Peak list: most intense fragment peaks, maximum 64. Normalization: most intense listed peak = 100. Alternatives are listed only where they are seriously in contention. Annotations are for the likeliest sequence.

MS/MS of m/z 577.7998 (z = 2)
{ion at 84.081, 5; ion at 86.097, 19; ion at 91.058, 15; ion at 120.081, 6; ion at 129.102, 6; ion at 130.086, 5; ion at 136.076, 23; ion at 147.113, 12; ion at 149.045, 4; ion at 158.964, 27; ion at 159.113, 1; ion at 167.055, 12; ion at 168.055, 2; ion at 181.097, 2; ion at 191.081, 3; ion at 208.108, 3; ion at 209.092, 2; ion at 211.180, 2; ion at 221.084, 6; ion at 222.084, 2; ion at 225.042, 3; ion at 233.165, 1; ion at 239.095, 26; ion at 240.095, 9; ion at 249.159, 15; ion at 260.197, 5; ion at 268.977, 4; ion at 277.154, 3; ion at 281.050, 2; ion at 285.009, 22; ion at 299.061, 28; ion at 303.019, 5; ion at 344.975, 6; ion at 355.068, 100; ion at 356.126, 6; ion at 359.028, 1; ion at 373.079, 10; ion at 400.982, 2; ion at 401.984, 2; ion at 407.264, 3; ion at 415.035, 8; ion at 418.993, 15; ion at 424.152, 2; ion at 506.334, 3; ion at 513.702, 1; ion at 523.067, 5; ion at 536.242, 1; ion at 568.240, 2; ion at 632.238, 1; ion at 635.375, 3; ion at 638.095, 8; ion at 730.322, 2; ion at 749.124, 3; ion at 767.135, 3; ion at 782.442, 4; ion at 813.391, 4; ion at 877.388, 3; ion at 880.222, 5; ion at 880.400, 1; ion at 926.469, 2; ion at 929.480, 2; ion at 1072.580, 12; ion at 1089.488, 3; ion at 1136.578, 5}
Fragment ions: y1 +K at 147.113, y2 +I at 260.197, y3 +F at 407.264, y4 +V at 506.334, y5 +E at 635.375, y6 +F at 782.442, y7 +M[+15.9949] at 929.480, y1-H2O at 129.102, y1-NH3 at 130.086, b2-H2O at 208.108, b2-NH3 at 209.092, b3-NH3 at 356.126, b5-NH3 at 632.238, b6-H2O at 730.322, b7-H2O at 877.388, imm(K-NH3) at 84.081, imm(L/I) at 86.097, imm(F) at 120.081
Best candidate: QPM[+15.9949]FEVFIK
How sure: near certain
Alternative assignments: none
Modified residues: oxidation on M3
Calculated monoisotopic mass: 1153.5842 Da
Bonds covered: 7 of 8
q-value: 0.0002
Protein's organism: Nitrososphaera viennensis
Measured neutral mass: 1153.585 Da

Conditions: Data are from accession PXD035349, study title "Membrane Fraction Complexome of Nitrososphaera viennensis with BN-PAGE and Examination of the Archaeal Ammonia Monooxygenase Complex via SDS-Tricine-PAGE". Sample from Nitrososphaera viennensis EN76. The sample: strain: EN76; material: membrane fraction; medium: freshwater medium with ammonium chloride and pyruvate; setting: continuous bioreactor culture; extract: n-dodecyl-beta-D-maltoside solubilised membrane proteins, gel bands. Proteolysis: trypsin. Which instrument? Q Exactive HF. Peaks come from MaxQuant's processed lists, in which most multiply charged fragments are given as 1+.